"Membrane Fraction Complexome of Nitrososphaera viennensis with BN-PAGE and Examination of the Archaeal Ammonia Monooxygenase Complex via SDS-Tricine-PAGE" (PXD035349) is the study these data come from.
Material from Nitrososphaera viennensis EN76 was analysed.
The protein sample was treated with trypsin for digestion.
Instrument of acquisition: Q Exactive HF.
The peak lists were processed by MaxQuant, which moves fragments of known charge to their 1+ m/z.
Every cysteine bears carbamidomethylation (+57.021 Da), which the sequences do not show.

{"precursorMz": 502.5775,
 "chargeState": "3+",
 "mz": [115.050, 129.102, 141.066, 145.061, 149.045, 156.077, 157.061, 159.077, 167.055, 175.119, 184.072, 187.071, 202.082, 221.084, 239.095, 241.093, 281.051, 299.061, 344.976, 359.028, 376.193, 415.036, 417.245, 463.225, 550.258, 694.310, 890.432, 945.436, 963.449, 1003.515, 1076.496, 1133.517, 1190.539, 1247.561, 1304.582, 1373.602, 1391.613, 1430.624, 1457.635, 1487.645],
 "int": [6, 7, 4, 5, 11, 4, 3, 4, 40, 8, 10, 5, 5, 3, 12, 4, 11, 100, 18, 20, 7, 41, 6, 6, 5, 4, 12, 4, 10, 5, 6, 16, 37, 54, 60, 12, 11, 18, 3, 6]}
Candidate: ADLDKPATGSSSGGSR
Confidence: 90%
Also possible: -
Theoretical neutral mass: 1504.7118 Da | Bonds covered: 7 of 15 | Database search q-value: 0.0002 | From protein: Putative iron/lead transporter (NVIE_013460, A0A060HJ83) | Protein's organism: Nitrososphaera viennensis | Neutral mass: 1504.711 Da
Ions assigned:
175.119,y(1)+
376.193,y(4)+
463.225,y(5)+
550.258,y(6)+
694.310,y(8)+
963.449,y(11)+
187.071,b(2)+
945.436,y(11)-H2O+
159.077,a(2)+